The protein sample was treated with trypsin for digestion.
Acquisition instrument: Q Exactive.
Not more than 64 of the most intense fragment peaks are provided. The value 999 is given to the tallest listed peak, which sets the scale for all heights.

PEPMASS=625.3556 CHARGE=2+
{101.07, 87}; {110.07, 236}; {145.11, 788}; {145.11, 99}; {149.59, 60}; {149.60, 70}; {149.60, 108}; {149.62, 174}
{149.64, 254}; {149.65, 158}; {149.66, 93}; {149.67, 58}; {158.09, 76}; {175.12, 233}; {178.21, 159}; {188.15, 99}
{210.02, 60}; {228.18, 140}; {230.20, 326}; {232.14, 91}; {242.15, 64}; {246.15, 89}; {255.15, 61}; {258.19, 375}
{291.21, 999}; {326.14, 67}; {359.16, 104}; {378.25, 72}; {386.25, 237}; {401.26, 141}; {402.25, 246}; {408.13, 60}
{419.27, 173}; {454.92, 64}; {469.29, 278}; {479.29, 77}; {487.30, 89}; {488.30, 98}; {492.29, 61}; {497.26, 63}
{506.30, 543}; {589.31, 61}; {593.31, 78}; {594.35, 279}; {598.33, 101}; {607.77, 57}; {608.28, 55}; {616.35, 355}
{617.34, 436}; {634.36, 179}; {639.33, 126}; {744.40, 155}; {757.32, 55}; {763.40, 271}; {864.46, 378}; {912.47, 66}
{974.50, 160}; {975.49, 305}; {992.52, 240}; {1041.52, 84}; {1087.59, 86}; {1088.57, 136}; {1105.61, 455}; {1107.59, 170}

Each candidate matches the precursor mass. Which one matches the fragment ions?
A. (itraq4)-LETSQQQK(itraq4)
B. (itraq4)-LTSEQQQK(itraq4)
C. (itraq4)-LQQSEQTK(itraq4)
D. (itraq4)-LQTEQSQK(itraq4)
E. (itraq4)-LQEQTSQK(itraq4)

D, sequence (itraq4)-LQTEQSQK(itraq4). Looking at matched b and y ions, we get 4 for A, 4 for B, 5 for C, 12 for D and 8 for E.

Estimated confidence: 0.99
Matched peaks: 291.21 y1; 419.27 y2; 506.30 y3; 634.36 y4; 763.40 y5; 864.46 y6; 992.52 y7; 258.19 b1; 386.25 b2; 487.30 b3; 616.35 b4; 744.40 b5; 401.26 y2-H2O; 402.25 y2-NH3; 488.30 y3-H2O; 617.34 y4-NH3; 974.50 y7-H2O; 975.49 y7-NH3; 469.29 b3-H2O; 598.33 b4-H2O; 230.20 a1; 359.16 int QTE; 101.07 imm Q; 145.11 tag ion